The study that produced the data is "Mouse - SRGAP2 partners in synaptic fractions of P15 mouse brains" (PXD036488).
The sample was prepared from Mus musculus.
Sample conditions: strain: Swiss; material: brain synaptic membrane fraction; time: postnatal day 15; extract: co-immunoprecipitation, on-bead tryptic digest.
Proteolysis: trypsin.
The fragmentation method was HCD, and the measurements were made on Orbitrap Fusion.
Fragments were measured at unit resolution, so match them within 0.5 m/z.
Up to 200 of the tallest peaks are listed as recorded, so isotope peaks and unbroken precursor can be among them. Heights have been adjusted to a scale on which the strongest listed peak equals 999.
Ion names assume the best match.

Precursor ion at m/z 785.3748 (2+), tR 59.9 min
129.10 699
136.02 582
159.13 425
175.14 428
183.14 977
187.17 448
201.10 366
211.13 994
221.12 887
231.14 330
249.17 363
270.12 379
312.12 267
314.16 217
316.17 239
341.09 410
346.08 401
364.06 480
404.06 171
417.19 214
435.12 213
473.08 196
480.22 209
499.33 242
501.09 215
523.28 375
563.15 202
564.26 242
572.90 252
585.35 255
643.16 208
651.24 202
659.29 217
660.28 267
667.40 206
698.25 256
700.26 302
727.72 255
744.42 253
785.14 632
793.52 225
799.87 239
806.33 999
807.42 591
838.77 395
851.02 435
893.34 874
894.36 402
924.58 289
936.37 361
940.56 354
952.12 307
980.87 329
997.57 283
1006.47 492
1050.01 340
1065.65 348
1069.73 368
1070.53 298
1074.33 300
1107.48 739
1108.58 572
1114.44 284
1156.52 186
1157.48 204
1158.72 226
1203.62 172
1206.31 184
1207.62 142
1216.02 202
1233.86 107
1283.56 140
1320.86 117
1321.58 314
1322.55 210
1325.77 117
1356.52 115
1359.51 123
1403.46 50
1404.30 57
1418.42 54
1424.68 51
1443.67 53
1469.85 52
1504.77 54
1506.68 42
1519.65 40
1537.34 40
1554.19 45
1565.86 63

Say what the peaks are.
129.10 -> y1-18, 159.13 -> immonium W, 221.12 -> a2, 231.14 -> b2-18, 249.17 -> b2, 346.08 -> b3-18, 364.06 -> b3, 435.12 -> a4, 523.28 -> y5, 564.26 -> b5, 659.29 -> b6-18, 660.28 -> b6-17, 806.33 -> y7, 807.42 -> y7 iso1, 893.34 -> y8, 894.36 -> y8 iso1, 1006.47 -> y9, 1107.48 -> y10, 1108.58 -> y10 iso1, 1203.62 -> b11-18, 1321.58 -> y12, 1322.55 -> y12 iso1

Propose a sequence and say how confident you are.
- FTDVTLSPWSSDSK: very strong, 99%